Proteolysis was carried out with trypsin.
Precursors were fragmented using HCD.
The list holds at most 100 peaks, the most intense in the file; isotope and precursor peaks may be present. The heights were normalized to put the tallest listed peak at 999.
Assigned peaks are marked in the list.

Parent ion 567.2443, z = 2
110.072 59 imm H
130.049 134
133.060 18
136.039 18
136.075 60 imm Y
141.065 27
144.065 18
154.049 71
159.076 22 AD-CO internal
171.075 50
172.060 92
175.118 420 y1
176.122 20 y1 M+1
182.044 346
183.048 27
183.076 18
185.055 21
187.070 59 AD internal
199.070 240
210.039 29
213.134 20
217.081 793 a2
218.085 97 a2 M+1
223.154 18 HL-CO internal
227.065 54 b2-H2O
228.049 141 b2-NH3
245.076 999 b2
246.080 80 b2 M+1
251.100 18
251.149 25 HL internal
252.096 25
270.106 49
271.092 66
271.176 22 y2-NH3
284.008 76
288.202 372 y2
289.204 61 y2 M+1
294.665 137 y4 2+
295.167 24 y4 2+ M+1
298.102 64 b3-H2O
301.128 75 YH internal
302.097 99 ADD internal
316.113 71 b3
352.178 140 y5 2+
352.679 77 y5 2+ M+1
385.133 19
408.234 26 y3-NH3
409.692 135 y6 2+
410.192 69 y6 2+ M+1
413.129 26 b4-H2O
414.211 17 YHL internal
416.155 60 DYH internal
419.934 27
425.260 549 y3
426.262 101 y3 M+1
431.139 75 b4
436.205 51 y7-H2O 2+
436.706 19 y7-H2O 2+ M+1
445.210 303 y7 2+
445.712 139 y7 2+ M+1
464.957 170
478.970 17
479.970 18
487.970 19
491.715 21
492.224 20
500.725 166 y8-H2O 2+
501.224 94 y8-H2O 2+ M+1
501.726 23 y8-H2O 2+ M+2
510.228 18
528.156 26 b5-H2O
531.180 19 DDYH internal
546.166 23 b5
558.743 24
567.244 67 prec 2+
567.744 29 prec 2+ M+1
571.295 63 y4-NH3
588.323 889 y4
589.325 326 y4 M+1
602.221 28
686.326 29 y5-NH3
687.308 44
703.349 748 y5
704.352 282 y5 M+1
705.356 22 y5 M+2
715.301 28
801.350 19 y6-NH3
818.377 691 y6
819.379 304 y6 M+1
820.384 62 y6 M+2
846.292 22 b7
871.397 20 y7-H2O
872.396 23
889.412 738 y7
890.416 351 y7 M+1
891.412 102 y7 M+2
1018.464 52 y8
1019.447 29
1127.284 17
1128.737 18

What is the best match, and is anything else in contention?
N[+0.9840]EADDYHLR
Chance of being right: 99%

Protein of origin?
Intraflagellar transport-associated protein (IFTAP, Q86VG3), residues 73 to 81.